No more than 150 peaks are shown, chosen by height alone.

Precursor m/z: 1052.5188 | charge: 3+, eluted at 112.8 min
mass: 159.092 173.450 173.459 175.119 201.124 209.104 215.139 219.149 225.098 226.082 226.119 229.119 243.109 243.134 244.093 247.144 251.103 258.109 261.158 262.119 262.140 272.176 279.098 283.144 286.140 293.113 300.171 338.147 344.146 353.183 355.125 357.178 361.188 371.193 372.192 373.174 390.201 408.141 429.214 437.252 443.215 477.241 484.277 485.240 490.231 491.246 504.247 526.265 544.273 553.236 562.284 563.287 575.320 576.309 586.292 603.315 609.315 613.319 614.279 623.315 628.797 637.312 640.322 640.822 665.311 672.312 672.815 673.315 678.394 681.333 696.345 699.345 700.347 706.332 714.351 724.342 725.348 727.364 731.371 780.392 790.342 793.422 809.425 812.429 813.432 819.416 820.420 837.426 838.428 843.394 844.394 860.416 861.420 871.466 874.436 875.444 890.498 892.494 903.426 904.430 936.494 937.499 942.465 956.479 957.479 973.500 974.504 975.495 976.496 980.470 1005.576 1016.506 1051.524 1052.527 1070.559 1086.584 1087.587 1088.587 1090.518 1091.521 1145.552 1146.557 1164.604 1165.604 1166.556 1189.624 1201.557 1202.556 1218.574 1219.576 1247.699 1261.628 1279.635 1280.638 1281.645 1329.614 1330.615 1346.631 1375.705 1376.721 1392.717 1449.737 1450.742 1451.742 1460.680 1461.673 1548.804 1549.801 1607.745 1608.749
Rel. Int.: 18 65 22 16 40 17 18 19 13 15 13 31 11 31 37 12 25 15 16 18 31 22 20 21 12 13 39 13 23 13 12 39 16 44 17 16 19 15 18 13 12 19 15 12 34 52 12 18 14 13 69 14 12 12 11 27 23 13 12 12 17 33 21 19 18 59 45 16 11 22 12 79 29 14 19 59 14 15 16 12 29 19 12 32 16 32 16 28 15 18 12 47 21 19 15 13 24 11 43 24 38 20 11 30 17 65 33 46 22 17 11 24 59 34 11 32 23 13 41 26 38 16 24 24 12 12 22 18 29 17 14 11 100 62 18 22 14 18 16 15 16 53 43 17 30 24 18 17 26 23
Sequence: LWEAHSIVDLDLGVFNQQDYLHATQDK (confidence 99%)
Mods: none; Chemical formula: C142H211N37O45; Theoretical neutral mass: 3154.5360 Da; Precursor error: -0.4 ppm; Explained intensity: 57%; Backbone bonds with an ion: 23 of 26; Measured neutral mass: 3154.535 Da
Fragment annotation: y2 = 262.140; y3 = 390.201; y4 = 491.246; y5 = 562.284; y6 = 699.345; y7 = 812.429; y8 = 975.495; y9 = 1090.518; y10 = 1218.574; y11 = 1346.631; y12 = 1460.680; y13 = 1607.745; b2 = 300.171; b3 = 429.214; b5 = 637.312; b6 = 724.342; b7 = 837.426; b8 = 936.494; b9^2 = 526.265; b10 = 1164.604; b11 = 1279.635; b11^2 = 640.322; b12 = 1392.717; b13 = 1449.737; b14 = 1548.804; y3-H2O = 372.192; y3-NH3 = 373.174; y5-H2O = 544.273; y6-H2O = 681.333; y10-NH3 = 1201.557; y11-NH3 = 1329.614; y11-NH3^2 = 665.311; b6-H2O = 706.332; b7-H2O = 819.416; b11-H2O = 1261.628; a2 = 272.176; a5 = 609.315; a6 = 696.345; precursor^3 = 1052.527; int(SI) = 201.124; int(AH) = 209.104; int(VF-CO) = 219.149; int(HS) = 225.098; int(DL) = 229.119; int(NQ) = 243.109; int(QD) = 244.093; int(VF) = 247.144; int(DY-CO) = 251.103; int(FN) = 262.119; int(DY) = 279.098; int(DLG) = 286.140; int(EAH) = 338.147; int(DLD) = 344.146; int(VFN) = 361.188; int(HSIV) = 437.252; int(VDLD) = 443.215; imm(W) = 159.092; y5 isotope = 563.287; b11^2 isotope = 640.822; y6 isotope = 700.347; b6 isotope = 725.348; y7 isotope = 813.432; b7-H2O isotope = 820.420; b7 isotope = 838.428; b8 isotope = 937.499; y8 isotope = 976.496; y9 isotope = 1091.521; b10 isotope = 1165.604; y10-NH3 isotope = 1202.556; y10 isotope = 1219.576; b11 isotope = 1280.638; b11 2nd isotope = 1281.645; y11-NH3 isotope = 1330.615; b13 isotope = 1450.742; b13 2nd isotope = 1451.742; y12 isotope = 1461.673; b14 isotope = 1549.801; y13 isotope = 1608.749

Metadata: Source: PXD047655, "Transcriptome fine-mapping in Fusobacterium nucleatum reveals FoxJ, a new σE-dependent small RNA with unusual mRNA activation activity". This sample is of Fusobacterium nucleatum subsp. nucleatum ATCC 23726 origin. Experimental condition: strain: ATCC 23726; material: cells; genome: NZ_CP028109.1. The protease here was trypsin. Instrument: Orbitrap Fusion; fragmentation: HCD.